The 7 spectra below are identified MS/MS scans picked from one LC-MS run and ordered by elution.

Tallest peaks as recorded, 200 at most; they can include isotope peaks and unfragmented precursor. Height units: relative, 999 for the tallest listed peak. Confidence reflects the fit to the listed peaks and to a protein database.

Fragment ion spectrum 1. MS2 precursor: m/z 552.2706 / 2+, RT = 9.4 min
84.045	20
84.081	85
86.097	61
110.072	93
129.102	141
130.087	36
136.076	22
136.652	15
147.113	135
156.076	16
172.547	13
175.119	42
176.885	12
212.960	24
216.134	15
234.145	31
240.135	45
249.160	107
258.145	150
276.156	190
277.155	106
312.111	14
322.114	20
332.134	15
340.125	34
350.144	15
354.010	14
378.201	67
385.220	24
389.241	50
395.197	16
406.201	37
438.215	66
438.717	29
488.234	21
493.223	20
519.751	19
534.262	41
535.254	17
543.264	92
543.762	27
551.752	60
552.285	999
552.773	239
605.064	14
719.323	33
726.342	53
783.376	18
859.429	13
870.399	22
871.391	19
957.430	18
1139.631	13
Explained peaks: Imm-E-H2O = 84.05 | Imm-K-NH3 = 84.08 | Imm-L/I = 86.10 | y1-H2O+ = 129.10 | y1-NH3+ = 130.09 | y1+ = 147.11 | y2-H2O+ = 216.13 | y2+ = 234.15 | y4+ = 378.20 | b3+ = 385.22 | y8++ = 438.22 | y8++ M+1 = 438.72 | y5+ = 493.22 | precursor-H2O++ = 543.26 | precursor-H2O++ M+1 = 543.76 | y7+ = 719.32 | b6+ = 726.34 | b8+ = 870.40 | b9+ = 957.43
Possible sequences:
- LDRPEDGSSK: confident, 99%

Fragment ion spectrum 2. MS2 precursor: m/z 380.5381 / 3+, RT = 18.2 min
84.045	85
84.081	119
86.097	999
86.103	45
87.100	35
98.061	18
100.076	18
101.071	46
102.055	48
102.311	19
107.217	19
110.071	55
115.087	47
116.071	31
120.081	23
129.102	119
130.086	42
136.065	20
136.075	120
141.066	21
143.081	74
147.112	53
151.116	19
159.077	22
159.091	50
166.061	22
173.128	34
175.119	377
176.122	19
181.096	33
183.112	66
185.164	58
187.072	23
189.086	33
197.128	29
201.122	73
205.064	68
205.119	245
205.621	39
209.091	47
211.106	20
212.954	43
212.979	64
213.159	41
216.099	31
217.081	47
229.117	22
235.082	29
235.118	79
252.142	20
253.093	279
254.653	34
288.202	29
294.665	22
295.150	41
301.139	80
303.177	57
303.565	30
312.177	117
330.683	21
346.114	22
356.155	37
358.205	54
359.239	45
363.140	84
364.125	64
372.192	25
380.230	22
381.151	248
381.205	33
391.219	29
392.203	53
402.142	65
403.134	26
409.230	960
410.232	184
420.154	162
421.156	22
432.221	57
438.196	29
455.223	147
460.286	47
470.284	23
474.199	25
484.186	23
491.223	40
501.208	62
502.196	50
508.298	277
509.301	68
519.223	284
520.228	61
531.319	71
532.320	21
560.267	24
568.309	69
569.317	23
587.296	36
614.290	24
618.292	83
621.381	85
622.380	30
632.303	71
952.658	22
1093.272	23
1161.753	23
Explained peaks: Imm-Q-NH3 = 84.05 | Imm-L/I = 86.10 | Imm-L/I M+1 = 87.10 | Imm-Q = 101.07 | Imm-H = 110.07 | b2-CH4SO+ = 141.07 | y1+ = 175.12 | y1+ M+1 = 176.12 | int(VI-CO) = 185.16 | int(VP) = 197.13 | b2+ = 205.06 | y3++ = 205.12 | y3++ M+1 = 205.62 | int(VI) = 213.16 | int(SQ) = 216.10 | int(PH) = 235.12 | y4++ = 254.65 | y2-NH3+ = 295.15 | y2+ = 312.18 | b4-CH4SO+ = 356.16 | y3-H2O+ = 391.22 | y3-NH3+ = 392.20 | b4-H2O+ = 402.14 | y3+ = 409.23 | y3+ M+1 = 410.23 | b4+ = 420.15 | b4+ M+1 = 421.16 | b5-CH4SO+ = 455.22 | b5-H2O+ = 501.21 | b5-NH3+ = 502.20 | y4+ = 508.30 | y4+ M+1 = 509.30 | b5+ = 519.22 | b5+ M+1 = 520.23 | b6-CH4SO+ = 568.31 | b6-CH4SO+ M+1 = 569.32 | b6-H2O+ = 614.29 | y5+ = 621.38 | y5+ M+1 = 622.38 | b6+ = 632.30
Possible sequences:
- M(+15.99)GSQVIVPHR: confident, 99%

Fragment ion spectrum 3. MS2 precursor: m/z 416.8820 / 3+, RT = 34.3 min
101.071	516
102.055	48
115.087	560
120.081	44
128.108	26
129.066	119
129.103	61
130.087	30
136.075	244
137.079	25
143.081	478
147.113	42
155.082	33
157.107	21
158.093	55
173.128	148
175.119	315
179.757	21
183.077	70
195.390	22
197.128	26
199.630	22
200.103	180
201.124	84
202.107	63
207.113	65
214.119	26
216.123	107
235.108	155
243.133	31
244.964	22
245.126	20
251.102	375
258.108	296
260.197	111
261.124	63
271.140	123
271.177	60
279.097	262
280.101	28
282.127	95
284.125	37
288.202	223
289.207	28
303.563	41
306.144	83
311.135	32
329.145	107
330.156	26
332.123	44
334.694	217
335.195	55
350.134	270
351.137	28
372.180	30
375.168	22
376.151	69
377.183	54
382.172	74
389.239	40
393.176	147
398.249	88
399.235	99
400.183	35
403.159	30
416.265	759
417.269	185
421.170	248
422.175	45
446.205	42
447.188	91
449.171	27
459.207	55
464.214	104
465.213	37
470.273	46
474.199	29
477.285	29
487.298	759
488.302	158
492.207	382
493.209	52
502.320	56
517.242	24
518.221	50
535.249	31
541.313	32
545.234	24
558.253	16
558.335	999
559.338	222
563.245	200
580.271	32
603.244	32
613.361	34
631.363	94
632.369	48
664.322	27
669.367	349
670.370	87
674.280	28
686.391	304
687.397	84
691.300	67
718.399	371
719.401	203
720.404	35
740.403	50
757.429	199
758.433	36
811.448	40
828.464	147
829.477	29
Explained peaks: Imm-Q = 101.07 | a2+ = 115.09 | Imm-Y = 136.08 | Imm-Y M+1 = 137.08 | b2+ = 143.08 | y1-H2O+ = 157.11 | y1-NH3+ = 158.09 | y1+ = 175.12 | int(AQ) = 200.10 | int(YA-CO) = 207.11 | int(YA) = 235.11 | int(DY-CO) = 251.10 | b3+ = 258.11 | int(AAQ) = 271.14 | y2-NH3+ = 271.18 | int(DY) = 279.10 | int(DY) M+1 = 280.10 | y2+ = 288.20 | y2+ M+1 = 289.21 | int(YAA) = 306.14 | int(ADY) = 350.13 | int(ADY) M+1 = 351.14 | a4+ = 393.18 | y3-H2O+ = 398.25 | y3-NH3+ = 399.24 | b4-H2O+ = 403.16 | b4+ = 421.17 | b4+ M+1 = 422.18 | a5+ = 464.21 | y4-NH3+ = 470.27 | b5-H2O+ = 474.20 | y4+ = 487.30 | y4+ M+1 = 488.30 | b5+ = 492.21 | b5+ M+1 = 493.21 | a6+ = 535.25 | y5-NH3+ = 541.31 | b6-H2O+ = 545.23 | y5+ = 558.34 | y5+ M+1 = 559.34 | b6+ = 563.25 | y6-NH3+ = 669.37 | y6-NH3+ M+1 = 670.37 | b7-NH3+ = 674.28 | y6+ = 686.39 | y6+ M+1 = 687.40 | b7+ = 691.30 | y7-NH3+ = 740.40 | y7+ = 757.43 | y7+ M+1 = 758.43 | y8+ = 828.46
Possible sequences:
- AADYAAQAAQLR: confident, 99%

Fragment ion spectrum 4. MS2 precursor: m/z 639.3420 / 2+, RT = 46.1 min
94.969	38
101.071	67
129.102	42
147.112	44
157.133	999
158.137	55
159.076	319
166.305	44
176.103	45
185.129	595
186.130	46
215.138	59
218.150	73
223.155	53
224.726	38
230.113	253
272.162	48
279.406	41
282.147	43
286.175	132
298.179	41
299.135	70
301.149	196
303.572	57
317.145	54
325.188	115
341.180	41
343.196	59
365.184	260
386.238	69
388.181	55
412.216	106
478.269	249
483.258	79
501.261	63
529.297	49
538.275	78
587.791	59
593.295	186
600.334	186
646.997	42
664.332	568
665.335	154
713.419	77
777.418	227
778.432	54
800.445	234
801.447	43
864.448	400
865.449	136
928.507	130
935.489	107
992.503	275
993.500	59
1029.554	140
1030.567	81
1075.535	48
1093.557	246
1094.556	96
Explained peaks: y1-H2O+ = 129.10 | y1+ = 147.11 | a2+ = 157.13 | a2+ M+1 = 158.14 | int(TG) = 159.08 | b2+ = 185.13 | b2+ M+1 = 186.13 | int(IT) = 215.14 | y2+ = 218.15 | int(TGA) = 230.11 | int(ITG) = 272.16 | b3+ = 286.18 | int(TGAS) = 317.15 | b4-H2O+ = 325.19 | b4+ = 343.20 | y3+ = 365.18 | y4+ = 478.27 | b6-H2O+ = 483.26 | b6+ = 501.26 | y5-CH4SO+ = 529.30 | y11-H2O++ = 538.28 | y5+ = 593.30 | y6-CH4SO+ = 600.33 | y6+ = 664.33 | y6+ M+1 = 665.34 | y7-CH4SO+ = 713.42 | y7+ = 777.42 | y8-CH4SO+ = 800.45 | y8-CH4SO+ M+1 = 801.45 | y8+ = 864.45 | y8+ M+1 = 865.45 | y10-CH4SO+ = 928.51 | y9+ = 935.49 | y10+ = 992.50 | y10+ M+1 = 993.50 | y11-CH4SO+ = 1029.55 | y11-H2O+ = 1075.54 | y11+ = 1093.56 | y11+ M+1 = 1094.56
Possible sequences:
- AITGASLADIM(+15.99)AK: confident, 99%

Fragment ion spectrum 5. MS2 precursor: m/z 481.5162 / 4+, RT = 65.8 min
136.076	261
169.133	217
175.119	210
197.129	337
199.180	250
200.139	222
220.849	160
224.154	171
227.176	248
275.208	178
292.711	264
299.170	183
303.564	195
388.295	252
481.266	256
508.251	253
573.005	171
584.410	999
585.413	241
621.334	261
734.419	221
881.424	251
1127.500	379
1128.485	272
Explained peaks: y2+ = 275.21 | y5++ = 292.71 | y3+ = 388.30 | y5+ = 584.41 | y5+ M+1 = 585.41 | b8+ = 881.42 | b10+ = 1127.50
Possible sequences:
- IMEHVEAAMDLVPVLKK: fairly confident, 90%

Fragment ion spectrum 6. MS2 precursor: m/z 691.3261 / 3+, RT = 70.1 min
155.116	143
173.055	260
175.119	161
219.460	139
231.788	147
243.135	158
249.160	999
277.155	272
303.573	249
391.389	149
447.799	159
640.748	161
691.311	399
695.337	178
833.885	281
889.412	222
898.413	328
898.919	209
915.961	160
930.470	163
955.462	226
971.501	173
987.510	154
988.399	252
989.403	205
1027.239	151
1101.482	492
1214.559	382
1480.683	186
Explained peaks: y1+ = 175.12 | int(LE) = 243.14 | a2+ = 249.16 | b2+ = 277.16 | y13++ = 833.89 | y14-H2O++ = 889.41 | y14++ = 898.41 | y14++ M+1 = 898.92 | b8+ = 971.50 | y7+ = 988.40 | y7+ M+1 = 989.40 | y8+ = 1101.48 | y9+ = 1214.56 | y11+ = 1480.68
Possible sequences:
- YLESVEHLLDDEQYYR: fairly confident, 90%

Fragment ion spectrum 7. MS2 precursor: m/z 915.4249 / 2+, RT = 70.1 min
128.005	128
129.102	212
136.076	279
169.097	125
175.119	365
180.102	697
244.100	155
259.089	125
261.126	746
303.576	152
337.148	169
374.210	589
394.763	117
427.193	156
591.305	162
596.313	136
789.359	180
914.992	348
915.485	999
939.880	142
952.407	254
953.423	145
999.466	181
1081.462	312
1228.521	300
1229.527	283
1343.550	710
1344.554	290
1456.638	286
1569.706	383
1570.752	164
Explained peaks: Imm-Y = 136.08 | y1+ = 175.12 | b2+ = 261.13 | b3+ = 374.21 | y6+ = 789.36 | y7+ = 952.41 | y8+ = 1081.46 | y9+ = 1228.52 | y9+ M+1 = 1229.53 | y10+ = 1343.55 | y10+ M+1 = 1344.55 | y11+ = 1456.64 | y12+ = 1569.71
Possible sequences:
- LM(+15.99)LIDFEYSSYNYR: confident, 99%

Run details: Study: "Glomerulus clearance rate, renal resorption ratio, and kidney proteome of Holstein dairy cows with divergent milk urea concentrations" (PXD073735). The biological source of the sample is Bos taurus. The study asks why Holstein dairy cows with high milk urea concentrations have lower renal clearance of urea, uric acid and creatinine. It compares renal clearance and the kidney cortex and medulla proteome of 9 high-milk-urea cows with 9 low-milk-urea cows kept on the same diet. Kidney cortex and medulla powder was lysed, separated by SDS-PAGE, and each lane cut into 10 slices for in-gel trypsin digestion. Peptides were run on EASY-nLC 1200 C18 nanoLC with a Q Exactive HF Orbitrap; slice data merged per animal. Experimental condition: strain: German Holstein; material: kidney cortex and medulla; medium: total mixed ration, 15% crude protein. Proteolysis was carried out with trypsin. Spectra from Q Exactive HF.